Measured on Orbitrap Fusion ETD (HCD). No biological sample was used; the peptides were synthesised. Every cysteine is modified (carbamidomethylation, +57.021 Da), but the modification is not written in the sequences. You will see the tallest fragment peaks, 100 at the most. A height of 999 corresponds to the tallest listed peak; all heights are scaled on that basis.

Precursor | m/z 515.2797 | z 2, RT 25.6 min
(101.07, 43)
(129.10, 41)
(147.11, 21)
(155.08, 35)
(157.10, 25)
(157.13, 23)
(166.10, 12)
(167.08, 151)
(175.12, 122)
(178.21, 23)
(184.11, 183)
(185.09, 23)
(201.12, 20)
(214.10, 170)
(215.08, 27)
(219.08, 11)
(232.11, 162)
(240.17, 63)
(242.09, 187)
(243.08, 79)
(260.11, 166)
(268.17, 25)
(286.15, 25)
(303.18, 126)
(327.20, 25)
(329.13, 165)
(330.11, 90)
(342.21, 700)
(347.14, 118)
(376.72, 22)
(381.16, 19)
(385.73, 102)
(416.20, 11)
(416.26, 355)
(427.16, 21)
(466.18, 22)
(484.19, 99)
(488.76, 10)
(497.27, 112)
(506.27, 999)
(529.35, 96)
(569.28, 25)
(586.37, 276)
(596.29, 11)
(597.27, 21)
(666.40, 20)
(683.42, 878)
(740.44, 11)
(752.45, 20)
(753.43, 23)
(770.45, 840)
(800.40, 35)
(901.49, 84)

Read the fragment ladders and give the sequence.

The precursor has m/z 515.2797 and charge 2+, which gives a neutral mass of 1028.545 Da.

The y ladder begins at 19.018 (water plus a proton) and is read from the C-terminus:
y1 175.12: +156.10 = R
y2 303.18: +128.06 = Q
y3 416.26: +113.08 = L/I
y4 529.35: +113.09 = L/I
y5 586.37: +57.02 = G
y6 683.42: +97.05 = P
y7 770.45: +87.03 = S
y8 901.49: +131.04 = M
Spacing between the final y ion and MH+: 128.06 = Q

b-ion series, N-terminus onward, starting at 1.007 (a proton):
b2 260.11: +259.10 = a gap that could be C(+57.02) + V, or M + Q
b3 347.14: +87.03 = S

The matching peptide is QMSPGIIQR; 1028.544 Da is its calculated mass. These steps cannot tell L from I.

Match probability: 0.99
Interpreted peaks: precursor-H2O^2+ 506.27 | y6 683.42 | y7 770.45 | y6^2+ 342.21 | y3 416.26 | y5 586.37 | b2-H2O 242.09 | b2 260.11 | b3-H2O 329.13 | a2 232.11 | internal SP-H2O 167.08 | y2 303.18 | y1 175.12 | b3 347.14 | y7^2+ 385.73 | b5-NH3 484.19 | y4 529.35 | b3-NH3 330.11 | y8 901.49 | b2-NH3 243.08 | a1 101.07 | internal PG 155.08 | internal SP-CO 157.10 | internal PGI 268.17 | y2-NH3 286.15 | y7-NH3 753.43 | internal SP 185.09 | y7-H2O^2+ 376.72 | b6-NH3 597.27 | b4-NH3 427.16 | y6-NH3 666.40 | y7-H2O 752.45 | internal MS 219.08 | b6-H2O 596.29